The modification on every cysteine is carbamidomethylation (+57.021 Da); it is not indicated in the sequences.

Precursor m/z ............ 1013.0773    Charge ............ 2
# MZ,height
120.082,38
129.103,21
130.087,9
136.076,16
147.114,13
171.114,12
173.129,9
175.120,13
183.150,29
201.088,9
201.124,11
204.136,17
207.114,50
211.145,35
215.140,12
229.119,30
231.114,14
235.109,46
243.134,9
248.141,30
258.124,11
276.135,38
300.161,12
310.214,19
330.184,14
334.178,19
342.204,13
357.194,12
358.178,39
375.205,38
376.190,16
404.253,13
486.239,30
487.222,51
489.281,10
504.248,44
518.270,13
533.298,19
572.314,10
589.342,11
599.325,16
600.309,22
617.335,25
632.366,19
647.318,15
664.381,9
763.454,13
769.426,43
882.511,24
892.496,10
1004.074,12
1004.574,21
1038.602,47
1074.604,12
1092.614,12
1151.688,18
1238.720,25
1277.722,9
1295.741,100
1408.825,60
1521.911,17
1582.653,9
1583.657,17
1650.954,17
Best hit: QFVEILGSLGVIHVETVGK - high
PTMs: none
Calculated mass: 2024.1306 Da
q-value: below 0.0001
Order taken from the database: Q1-F2, G10-V11, T16-V17
Peak identities:
1295.741	y13
1408.825	y14
487.222	b4-NH3
1038.602	y10
504.248	b4
769.426	y7
358.178	b3-NH3
276.135	b2
120.082	F immonium
375.205	b3
229.119	int VE
248.141	a2
486.239	b4-H2O
1238.720	y12
617.335	b5
882.511	y8
600.309	b5-NH3
129.103	y1-H2O
1004.574	parent-NH3^2
533.298	y5
632.366	y6
1151.688	y11
204.136	y2
1521.911	y15
1650.954	y16
376.190	int FVE
599.325	b5-H2O
404.253	y4
147.114	y1
342.204	int VEI
1004.074	parent-H2O^2
357.194	b3-H2O
171.114	int LG
215.140	int EI-CO
201.124	int SL
258.124	b2-H2O
589.342	a5
243.134	int EI
1277.722	y13-H2O
173.129	int SL-CO
130.087	y1-NH3

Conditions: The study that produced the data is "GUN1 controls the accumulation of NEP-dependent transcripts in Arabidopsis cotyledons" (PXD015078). Sample species: Arabidopsis thaliana. Digestion protease: trypsin. MS/MS acquired on Q Exactive.